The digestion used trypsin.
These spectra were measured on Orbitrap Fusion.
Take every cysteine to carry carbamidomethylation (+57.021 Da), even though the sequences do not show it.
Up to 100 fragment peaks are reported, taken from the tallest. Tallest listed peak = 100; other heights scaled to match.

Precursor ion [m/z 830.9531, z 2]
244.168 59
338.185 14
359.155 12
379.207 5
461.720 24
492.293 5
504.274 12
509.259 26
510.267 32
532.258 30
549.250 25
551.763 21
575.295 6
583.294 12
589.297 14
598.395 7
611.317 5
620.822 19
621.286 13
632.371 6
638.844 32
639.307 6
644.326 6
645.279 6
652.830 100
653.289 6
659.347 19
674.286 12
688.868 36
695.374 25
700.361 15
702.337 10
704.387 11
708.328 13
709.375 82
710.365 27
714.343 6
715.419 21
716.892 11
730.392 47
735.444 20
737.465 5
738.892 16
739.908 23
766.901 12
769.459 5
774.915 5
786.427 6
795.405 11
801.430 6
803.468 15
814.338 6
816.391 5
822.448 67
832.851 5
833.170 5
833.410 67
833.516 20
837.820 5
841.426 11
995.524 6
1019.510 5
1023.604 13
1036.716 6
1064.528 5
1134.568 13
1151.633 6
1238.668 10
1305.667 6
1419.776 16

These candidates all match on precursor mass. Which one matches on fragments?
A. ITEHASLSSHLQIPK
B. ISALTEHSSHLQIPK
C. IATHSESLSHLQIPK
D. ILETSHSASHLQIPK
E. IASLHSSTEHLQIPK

The answer is C. Match counts for b and y ions: 7 for A, 8 for B, 11 for C, 7 for D and 9 for E.

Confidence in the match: 99%
Annotation:
| m/z | ion |
|---|---|
| 652.83 | b12++ |
| 709.38 | b13++ |
| 822.45 | precursor-NH3++ |
| 244.17 | y2+ |
| 730.39 | y13-NH3++ |
| 510.27 | b5+ |
| 532.26 | b10++ |
| 735.44 | y6+ |
| 738.89 | y13++ |
| 700.36 | b13-H2O++ |
| 708.33 | b7-H2O+ |
| 1238.67 | y11+ |
| 598.40 | y5+ |
| 639.31 | b6+ |
| 644.33 | b12-NH3++ |
| 1151.63 | y10+ |
| 379.21 | int(HLQ) |
| 492.29 | int(HLQI) |
| 611.32 | y11-NH3++ |